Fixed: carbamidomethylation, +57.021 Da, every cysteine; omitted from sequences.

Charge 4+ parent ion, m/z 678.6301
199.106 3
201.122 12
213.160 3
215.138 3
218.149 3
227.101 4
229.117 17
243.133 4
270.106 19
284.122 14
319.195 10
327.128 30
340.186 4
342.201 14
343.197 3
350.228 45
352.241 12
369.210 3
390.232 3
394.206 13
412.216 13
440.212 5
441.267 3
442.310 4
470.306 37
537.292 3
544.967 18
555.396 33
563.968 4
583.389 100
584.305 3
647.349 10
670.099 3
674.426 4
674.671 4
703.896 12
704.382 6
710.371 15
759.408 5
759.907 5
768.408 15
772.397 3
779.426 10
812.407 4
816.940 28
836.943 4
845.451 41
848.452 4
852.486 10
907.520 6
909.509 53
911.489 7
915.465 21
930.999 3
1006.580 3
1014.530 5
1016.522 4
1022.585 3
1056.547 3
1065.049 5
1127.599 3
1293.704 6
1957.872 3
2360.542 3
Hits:
1. RVTLIPGDGIGPEISEAVKEIFATAK (99%)
Modifications: none
Chemical formula: C122H203N31O38
Monoisotopic mass: 2710.4905 Da
Precursor mass error: +0.3 ppm
Intensity explained: 73%
Backbone bonds with an ion: 17 of 25
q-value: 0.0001
Neutral mass: 2710.491 Da
Peak labels: {"218.149": "y2", "319.195": "y3", "390.232": "y4", "537.292": "y5", "779.426": "y7", "907.520": "y8", "1006.580": "y9", "1293.704": "y12", "647.349": "y12++", "703.896": "y13++", "768.408": "y14++", "816.940": "y15++", "544.967": "y15+++", "845.451": "y16++", "563.968": "y16+++", "1016.522": "y20++", "1065.049": "y21++", "710.371": "y21+++", "470.306": "b4", "583.389": "b5", "852.486": "b8", "909.509": "b9", "1022.585": "b10", "201.122": "y2-NH3", "759.408": "y14-H2O++", "759.907": "y14-NH3++", "836.943": "y16-NH3++", "1056.547": "y21-NH3++", "442.310": "a4", "555.396": "a5", "199.106": "int. PE-CO", "215.138": "int. TL", "227.101": "int. PE", "243.133": "int. EI", "270.106": "int. PGD", "284.122": "int. GPE", "327.128": "int. PGDG", "340.186": "int. PEI", "440.212": "int. PGDGI"}

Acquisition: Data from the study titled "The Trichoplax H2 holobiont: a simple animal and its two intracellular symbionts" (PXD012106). Species: Trichoplax sp. H2. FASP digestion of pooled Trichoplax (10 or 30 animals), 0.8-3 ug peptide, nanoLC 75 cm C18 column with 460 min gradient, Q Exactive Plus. Proteolytic enzyme: trypsin. Tandem mass spectra were obtained by HCD.